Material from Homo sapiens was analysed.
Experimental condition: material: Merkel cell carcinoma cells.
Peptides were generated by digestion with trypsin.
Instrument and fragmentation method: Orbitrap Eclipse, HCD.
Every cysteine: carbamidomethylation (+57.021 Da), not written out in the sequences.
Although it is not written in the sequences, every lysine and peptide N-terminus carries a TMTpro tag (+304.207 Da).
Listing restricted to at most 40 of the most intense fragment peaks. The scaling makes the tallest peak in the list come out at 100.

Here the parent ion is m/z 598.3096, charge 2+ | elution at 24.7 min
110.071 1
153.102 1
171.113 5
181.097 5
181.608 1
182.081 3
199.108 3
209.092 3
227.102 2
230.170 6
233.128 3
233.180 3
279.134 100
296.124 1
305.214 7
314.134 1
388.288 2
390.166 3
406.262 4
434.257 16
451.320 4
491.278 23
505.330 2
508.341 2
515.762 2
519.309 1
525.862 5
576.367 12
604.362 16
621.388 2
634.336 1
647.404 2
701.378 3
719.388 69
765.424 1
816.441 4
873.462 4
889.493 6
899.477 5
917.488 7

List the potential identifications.
EGIDPTPY
P(correct): 0.99

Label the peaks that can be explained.
279.134	y2
719.388	b4
491.278	b2
434.257	b1
604.362	b3
576.367	a3
305.214	intact tag
917.488	b6
889.493	a6
181.097	int PT-H2O
171.113	int GI
899.477	b6-H2O
816.441	b5
406.262	a1
199.108	int PT
701.378	b4-H2O
182.081	y1
314.134	int DPT
296.124	int DPT-H2O

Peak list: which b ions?
b1, b2, b3, b4, b5 and b6.

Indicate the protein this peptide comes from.
Asparagine--tRNA ligase, cytoplasmic (NARS1, O43776), residues 492 to 499.

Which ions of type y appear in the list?
y1 and y2.

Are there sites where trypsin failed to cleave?
No missed sites.